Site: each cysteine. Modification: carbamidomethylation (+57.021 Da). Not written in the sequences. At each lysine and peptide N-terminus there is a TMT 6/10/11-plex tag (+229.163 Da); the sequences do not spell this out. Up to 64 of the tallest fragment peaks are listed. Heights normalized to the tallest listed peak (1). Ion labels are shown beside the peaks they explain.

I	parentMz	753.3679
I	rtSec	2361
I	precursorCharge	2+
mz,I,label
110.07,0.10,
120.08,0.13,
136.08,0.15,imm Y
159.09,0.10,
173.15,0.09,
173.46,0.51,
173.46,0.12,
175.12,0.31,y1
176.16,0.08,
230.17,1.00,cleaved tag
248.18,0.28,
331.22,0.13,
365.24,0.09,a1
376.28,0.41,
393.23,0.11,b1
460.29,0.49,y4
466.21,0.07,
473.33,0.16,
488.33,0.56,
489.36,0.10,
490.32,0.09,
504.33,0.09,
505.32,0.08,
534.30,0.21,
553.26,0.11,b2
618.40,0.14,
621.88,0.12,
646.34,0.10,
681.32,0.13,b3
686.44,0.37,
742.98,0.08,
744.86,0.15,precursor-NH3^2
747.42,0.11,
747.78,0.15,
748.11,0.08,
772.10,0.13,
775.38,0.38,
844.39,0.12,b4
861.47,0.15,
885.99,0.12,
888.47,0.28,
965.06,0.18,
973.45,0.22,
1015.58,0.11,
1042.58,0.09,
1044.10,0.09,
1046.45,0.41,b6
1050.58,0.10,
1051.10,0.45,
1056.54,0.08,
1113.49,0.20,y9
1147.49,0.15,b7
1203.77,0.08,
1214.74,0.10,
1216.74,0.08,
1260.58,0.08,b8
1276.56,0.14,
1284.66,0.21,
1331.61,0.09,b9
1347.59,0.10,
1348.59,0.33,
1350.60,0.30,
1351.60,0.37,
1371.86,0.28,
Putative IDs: {"YCQYSDTLAR": "confident, 99%"}
Molecular formula: C62[13C]4H101N16[15N]O21S; Bond coverage: 8 of 9; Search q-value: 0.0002; Source protein: Lysozyme-like protein 4 (LYZL4, Q96KX0); Protein's organism: Homo sapiens; Measured neutral mass: 1504.721 Da; Stretches of unproven order: S5-D6

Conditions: The biological source of the sample is Homo sapiens. Experimental condition: material: sperm from semen; clinical group: normal. Digest: trypsin. The fragmentation method was HCD, and the measurements were made on Orbitrap Fusion.